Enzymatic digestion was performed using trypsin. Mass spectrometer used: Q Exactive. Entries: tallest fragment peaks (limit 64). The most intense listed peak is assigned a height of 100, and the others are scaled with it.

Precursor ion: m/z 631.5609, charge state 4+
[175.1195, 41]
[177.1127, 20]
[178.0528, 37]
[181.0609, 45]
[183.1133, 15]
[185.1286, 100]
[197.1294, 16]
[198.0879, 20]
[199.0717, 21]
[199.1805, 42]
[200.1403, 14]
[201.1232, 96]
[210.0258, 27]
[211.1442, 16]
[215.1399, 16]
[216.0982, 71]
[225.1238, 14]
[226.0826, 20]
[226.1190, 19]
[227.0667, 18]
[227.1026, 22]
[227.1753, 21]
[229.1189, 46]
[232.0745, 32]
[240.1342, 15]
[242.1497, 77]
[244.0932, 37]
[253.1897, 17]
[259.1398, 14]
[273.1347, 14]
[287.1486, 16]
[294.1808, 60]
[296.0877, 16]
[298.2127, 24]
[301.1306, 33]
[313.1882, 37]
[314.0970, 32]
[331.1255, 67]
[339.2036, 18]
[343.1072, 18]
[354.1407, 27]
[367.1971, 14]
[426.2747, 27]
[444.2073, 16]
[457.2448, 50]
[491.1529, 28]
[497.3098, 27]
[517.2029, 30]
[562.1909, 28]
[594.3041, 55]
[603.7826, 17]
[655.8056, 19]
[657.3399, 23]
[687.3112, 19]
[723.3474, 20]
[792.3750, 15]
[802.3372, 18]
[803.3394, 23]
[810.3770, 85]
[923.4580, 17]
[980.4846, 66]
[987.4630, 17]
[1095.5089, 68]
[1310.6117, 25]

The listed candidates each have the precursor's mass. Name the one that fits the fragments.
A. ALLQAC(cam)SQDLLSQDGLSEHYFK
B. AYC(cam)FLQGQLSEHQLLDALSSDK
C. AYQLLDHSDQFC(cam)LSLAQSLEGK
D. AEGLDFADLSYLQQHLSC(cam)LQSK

Choice A, ALLQAC(cam)SQDLLSQDGLSEHYFK. The b and y ions that match come to 16 for A, 0 for B, 0 for C and 0 for D.

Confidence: very strong
Fragment matches:
b2 185.1286
y2 294.1808
b3 298.2127
int. LQA 313.1882
int. SQD 331.1255
int. SEH 354.1407
b4 426.2747
int. SQDL 444.2073
y3 457.2448
int. C(cam)SQD 491.1529
b5 497.3098
int. SEHY 517.2029
y4 594.3041
y10-NH3++ 603.7826
y11++ 655.8056
b6 657.3399
y5 723.3474
y6-H2O 792.3750
y6 810.3770
y7 923.4580
y8 980.4846
b9 987.4630
y9 1095.5089
y11 1310.6117